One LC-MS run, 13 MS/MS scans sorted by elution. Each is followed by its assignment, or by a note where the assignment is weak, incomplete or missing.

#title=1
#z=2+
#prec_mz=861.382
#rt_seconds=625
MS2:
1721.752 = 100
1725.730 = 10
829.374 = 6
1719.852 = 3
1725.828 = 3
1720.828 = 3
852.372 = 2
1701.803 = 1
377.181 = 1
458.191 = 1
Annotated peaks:
y3: 377.18
p-H2O++: 852.37
p: 1721.75
Suggested sequence: HGSM(ox)SGSGAVIVMDDSR 30%; else HGSMSGSGAVIVM(ox)DDSR 30%; else anything else 40%
Positional isomers that this scan does not fully resolve.
Precursor neutral mass: 1720.749 Da

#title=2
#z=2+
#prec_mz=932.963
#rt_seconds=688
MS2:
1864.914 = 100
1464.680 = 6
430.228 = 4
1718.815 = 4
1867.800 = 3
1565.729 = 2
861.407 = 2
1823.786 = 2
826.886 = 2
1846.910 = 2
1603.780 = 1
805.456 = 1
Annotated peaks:
y4: 430.23
b8: 805.46
y15++: 826.89
y13: 1464.68
y14: 1565.73
b15: 1603.78
b16: 1718.82
p: 1864.91
Suggested sequence: VISTPGHLTDHYNPADK 90%
Mods: none
Cleavages seen: 7 of 16
Organism: Akkermansia muciniphila
Precursor neutral mass: 1863.911 Da

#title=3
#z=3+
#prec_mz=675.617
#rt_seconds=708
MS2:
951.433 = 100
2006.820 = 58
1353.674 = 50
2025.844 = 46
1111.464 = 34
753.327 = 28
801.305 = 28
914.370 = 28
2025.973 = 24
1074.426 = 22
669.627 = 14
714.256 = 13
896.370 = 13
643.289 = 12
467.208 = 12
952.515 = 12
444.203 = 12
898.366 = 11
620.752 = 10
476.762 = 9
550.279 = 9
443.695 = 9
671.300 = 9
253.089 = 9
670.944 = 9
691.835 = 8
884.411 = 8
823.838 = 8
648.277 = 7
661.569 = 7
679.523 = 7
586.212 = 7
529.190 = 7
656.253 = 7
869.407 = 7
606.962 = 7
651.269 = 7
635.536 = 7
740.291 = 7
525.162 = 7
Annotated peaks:
y9-H2O++: 467.21
b9-NH3++: 529.19
b5: 586.21
p-H2O+++: 669.63
b6: 714.26
y7: 753.33
b7: 801.31
b8-H2O: 896.37
b8: 914.37
y9: 951.43
b9: 1074.43
y10: 1111.46
Suggested sequence: MMDHAQSIC(cam)PTGM(ox)GPYGR 90%
Mods: carbamidomethylation on C9 and oxidation on M13
Cleavages seen: 6 of 17
Organism: Akkermansia muciniphila
Precursor neutral mass: 2023.829 Da

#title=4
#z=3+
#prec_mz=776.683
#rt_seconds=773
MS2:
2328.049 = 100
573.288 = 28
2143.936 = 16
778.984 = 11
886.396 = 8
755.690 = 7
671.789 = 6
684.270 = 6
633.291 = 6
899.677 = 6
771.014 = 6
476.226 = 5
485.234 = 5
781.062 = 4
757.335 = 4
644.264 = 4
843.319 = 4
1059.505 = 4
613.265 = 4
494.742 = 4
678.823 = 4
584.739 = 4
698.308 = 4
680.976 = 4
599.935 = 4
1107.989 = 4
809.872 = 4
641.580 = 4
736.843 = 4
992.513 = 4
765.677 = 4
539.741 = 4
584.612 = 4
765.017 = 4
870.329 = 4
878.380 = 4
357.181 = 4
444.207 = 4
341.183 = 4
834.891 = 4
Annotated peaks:
y8++: 444.21
y4: 476.23
y9-NH3++: 485.23
y5: 573.29
b6: 644.26
b7: 757.34
p-NH3+++: 771.01
b8: 886.40
p: 2328.05
Suggested sequence: NAEAEELEAQEQVQDAPAEEK 90%
Mods: none
Cleavages seen: 6 of 20
Organism: Akkermansia muciniphila
Precursor neutral mass: 2327.027 Da

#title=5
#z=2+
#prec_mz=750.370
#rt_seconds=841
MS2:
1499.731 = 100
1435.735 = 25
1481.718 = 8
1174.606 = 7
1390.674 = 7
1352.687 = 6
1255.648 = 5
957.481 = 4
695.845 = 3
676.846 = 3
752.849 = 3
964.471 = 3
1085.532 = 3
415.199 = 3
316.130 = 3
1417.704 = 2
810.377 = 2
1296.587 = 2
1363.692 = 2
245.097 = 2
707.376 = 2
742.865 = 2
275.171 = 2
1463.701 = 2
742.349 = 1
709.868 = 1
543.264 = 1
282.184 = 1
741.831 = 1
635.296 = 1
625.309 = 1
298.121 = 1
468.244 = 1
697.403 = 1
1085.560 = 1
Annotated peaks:
b2: 245.10
y3: 275.17
b3-H2O: 298.12
b3: 316.13
b4: 415.20
b5: 543.26
y13++: 676.85
y7: 697.40
b8-CH4SO: 810.38
y9: 957.48
y10: 1085.53
y12: 1255.65
b12: 1296.59
y13: 1352.69
p: 1499.73
Suggested sequence: M(ox)PAVQEMAHTLAGK 99%
Mods: oxidation on M1
Cleavages seen: 8 of 13
Organism: Akkermansia muciniphila
Precursor neutral mass: 1498.725 Da

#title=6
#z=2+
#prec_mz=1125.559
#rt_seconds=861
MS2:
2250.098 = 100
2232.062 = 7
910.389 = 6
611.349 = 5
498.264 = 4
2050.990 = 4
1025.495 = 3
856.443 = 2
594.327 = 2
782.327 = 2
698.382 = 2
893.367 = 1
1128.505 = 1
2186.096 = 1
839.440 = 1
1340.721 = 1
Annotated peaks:
b5: 498.26
b6-NH3: 594.33
b6: 611.35
b7: 698.38
y7: 782.33
b9-NH3: 839.44
b9: 856.44
y8-NH3: 893.37
y8: 910.39
b14: 1340.72
y20: 2050.99
p: 2250.10
Suggested sequence: AQLNAISGTGNVTIQM(ox)TDASNK 90%
Mods: oxidation on M16
Cleavages seen: 7 of 21
Organism: Akkermansia muciniphila
Precursor neutral mass: 2249.103 Da

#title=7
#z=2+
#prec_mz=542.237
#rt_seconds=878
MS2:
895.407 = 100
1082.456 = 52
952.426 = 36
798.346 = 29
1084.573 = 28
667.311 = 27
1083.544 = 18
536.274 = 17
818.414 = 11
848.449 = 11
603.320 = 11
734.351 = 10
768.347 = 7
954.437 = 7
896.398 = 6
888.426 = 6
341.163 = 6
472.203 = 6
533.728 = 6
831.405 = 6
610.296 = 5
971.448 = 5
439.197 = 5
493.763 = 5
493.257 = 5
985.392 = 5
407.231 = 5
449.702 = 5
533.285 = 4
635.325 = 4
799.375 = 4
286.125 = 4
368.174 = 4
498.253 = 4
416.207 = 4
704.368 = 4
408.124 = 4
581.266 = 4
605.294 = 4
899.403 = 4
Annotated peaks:
b3: 286.13
y3: 407.23
MEM(ox) internal: 408.12
y7-H2O++: 439.20
p-NH3++: 533.73
y4: 536.27
y5: 667.31
y6-CH4SO: 734.35
y6: 798.35
y7-CH4SO: 831.41
y8-CH4SO: 888.43
y7: 895.41
y8: 952.43
Suggested sequence: MGPMMEM(ox)IK 99%
Mods: oxidation on M7
Cleavages seen: 6 of 8
Organism: Akkermansia muciniphila
Precursor neutral mass: 1082.459 Da

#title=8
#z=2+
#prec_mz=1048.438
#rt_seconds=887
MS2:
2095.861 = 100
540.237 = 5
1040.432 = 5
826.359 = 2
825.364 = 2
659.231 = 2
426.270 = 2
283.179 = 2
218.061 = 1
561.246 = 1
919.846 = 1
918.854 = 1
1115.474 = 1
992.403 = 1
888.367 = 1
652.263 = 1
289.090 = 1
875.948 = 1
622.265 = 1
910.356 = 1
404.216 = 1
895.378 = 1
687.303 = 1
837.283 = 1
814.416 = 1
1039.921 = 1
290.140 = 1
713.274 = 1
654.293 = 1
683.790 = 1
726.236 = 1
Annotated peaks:
y2: 290.14
y4: 540.24
b5-H2O: 561.25
y5: 687.30
p-NH3++: 1039.92
y8: 1115.47
Suggested sequence: LFGTC(cam)GGC(cam)QYQHFSYDR 90%
Mods: carbamidomethylation on C5 and carbamidomethylation on C8
Cleavages seen: 4 of 16
Organism: Akkermansia muciniphila
Precursor neutral mass: 2094.861 Da

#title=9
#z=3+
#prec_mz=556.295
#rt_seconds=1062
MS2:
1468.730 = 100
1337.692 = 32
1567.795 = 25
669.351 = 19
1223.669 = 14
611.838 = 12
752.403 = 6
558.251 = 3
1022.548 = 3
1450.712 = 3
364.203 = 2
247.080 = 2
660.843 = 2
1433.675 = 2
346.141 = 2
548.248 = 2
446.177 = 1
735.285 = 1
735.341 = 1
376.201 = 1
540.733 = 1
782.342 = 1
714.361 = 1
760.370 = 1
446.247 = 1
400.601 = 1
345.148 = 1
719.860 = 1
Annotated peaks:
VMD internal: 346.14
y3-NH3: 376.20
y7-NH3++: 446.25
y10++: 611.84
y11-NH3++: 660.84
y11++: 669.35
y6: 752.40
y8: 1022.55
y11: 1337.69
y12-H2O: 1450.71
y12: 1468.73
y13: 1567.80
Suggested sequence: VVMDLSNRPYVAFR 90%
Mods: none
Cleavages seen: 6 of 13
Organism: Akkermansia muciniphila
Precursor neutral mass: 1665.863 Da

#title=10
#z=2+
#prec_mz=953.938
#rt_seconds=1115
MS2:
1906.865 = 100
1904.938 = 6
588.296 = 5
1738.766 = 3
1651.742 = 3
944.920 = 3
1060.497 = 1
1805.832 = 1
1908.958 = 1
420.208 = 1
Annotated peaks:
y4: 420.21
y6: 588.30
p-H2O++: 944.92
y14: 1651.74
y15: 1738.77
p: 1906.87
Suggested sequence: APSPWHIDWNDPADASK 90%
Mods: none
Cleavages seen: 4 of 16
Organism: Akkermansia muciniphila
Precursor neutral mass: 1905.861 Da

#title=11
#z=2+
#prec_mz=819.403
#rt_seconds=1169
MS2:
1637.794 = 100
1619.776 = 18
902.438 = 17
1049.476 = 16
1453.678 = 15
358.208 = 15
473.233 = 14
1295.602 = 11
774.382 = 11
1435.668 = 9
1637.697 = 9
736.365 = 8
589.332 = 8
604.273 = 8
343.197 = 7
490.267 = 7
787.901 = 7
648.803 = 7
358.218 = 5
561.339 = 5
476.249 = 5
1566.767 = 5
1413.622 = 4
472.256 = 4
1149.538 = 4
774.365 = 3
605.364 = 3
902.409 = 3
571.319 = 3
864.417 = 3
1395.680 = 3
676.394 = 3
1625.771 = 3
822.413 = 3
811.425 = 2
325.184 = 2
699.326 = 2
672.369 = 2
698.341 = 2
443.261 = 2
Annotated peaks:
b4-H2O: 325.18
b4: 343.20
y3: 358.21
b5-H2O: 472.26
y4: 473.23
b5: 490.27
a6: 561.34
b6-H2O: 571.32
b6: 589.33
y5: 604.27
b7-CH4SO: 672.37
b7: 736.37
y7: 774.38
b9: 864.42
y9: 902.44
y10: 1049.48
y12: 1295.60
y14-H2O: 1435.67
y14: 1453.68
y15: 1566.77
p: 1637.79
Suggested sequence: ALGTFVM(ox)GAGLMDPNK 99%
Mods: oxidation on M7
Cleavages seen: 10 of 15
Organism: Akkermansia muciniphila
Precursor neutral mass: 1636.791 Da

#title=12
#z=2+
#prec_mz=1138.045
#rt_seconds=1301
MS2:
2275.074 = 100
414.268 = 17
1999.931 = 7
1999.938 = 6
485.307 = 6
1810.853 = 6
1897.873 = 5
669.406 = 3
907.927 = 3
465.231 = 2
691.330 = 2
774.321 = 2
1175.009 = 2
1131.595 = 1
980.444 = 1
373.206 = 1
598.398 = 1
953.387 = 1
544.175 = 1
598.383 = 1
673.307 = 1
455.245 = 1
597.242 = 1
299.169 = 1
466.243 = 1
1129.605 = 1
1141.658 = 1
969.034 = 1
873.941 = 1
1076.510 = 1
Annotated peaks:
y4: 414.27
b4: 465.23
y5: 485.31
y6: 598.40
b6-H2O: 673.31
b6: 691.33
b8: 953.39
y16: 1810.85
y17: 1897.87
p: 2275.07
Suggested sequence: LYTSPEDM(ox)LM(ox)TYEALAPLGK 90%
Mods: oxidation on M8 and oxidation on M10
Cleavages seen: 7 of 19
Organism: Akkermansia muciniphila
Precursor neutral mass: 2274.075 Da

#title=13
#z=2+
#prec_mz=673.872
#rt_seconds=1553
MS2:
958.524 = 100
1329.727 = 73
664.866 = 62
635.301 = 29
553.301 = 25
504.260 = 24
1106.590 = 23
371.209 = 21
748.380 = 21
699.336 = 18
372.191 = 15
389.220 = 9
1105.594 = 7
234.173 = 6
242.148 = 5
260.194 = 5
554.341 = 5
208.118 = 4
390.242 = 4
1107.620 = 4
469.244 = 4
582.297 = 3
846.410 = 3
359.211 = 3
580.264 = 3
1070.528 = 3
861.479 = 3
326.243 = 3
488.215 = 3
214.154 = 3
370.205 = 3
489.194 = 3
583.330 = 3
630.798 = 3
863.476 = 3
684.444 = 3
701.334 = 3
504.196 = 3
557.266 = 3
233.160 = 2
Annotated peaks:
a2: 214.15
b2: 242.15
y2: 260.19
b3-H2O: 371.21
b3-NH3: 372.19
b3: 389.22
b4-NH3: 469.24
y4: 504.26
y9++: 553.30
y5: 635.30
p-H2O++: 664.87
PLLMED internal: 699.34
y6: 748.38
y7: 861.48
y8: 958.52
b9-NH3: 1070.53
y9: 1105.59
Suggested sequence: QLFPLLMEDLK 99%
Mods: none
Cleavages seen: 7 of 10
Organism: Akkermansia muciniphila
Precursor neutral mass: 1345.729 Da

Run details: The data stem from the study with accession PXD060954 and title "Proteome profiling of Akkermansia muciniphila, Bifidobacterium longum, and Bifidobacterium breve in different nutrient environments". The material is from Akkermansia muciniphila ATCC BAA-835. The digest was prepared with trypsin. Instrument = timsTOF Pro.